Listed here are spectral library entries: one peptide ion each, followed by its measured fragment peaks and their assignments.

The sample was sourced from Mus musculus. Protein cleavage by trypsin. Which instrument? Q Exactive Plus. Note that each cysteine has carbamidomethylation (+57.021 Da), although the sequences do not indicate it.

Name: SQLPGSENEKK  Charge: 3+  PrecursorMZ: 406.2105
86.097=503 immonium L/I
87.055=51 immonium N
101.071=61 immonium Q
101.108=52 immonium K
102.055=120 immonium E
104.053=46
105.066=522
110.071=259
112.087=49
120.081=175
127.086=63
129.102=682 y1-H2O
130.086=209 y1-NH3
136.042=125
136.075=119
141.066=49
147.113=283 y1
155.081=91
155.117=87
158.092=75
175.119=288
181.060=174
186.087=52
188.103=48 a2
197.128=63
199.071=101 b2-NH3
216.097=749 b2
219.149=76
235.111=242
240.133=61
249.160=46
262.150=49
263.105=403
275.207=115 y2
289.161=201
342.047=46
371.154=63 PGSE internal
388.201=47
391.192=56
397.196=124
400.192=52
418.204=161
434.214=47
435.718=165 y8-H2O++
444.724=999 y8++
487.766=49
501.260=73 y9++
519.251=75
535.245=76
536.258=44
543.283=66
548.253=50
549.244=809
564.272=149
614.242=73 PGSENE internal
625.294=67
673.268=48
682.320=214
711.338=48
712.273=607
734.366=98 y6
742.334=80
791.388=458 y7
888.436=107 y8
Chance of being right: 99%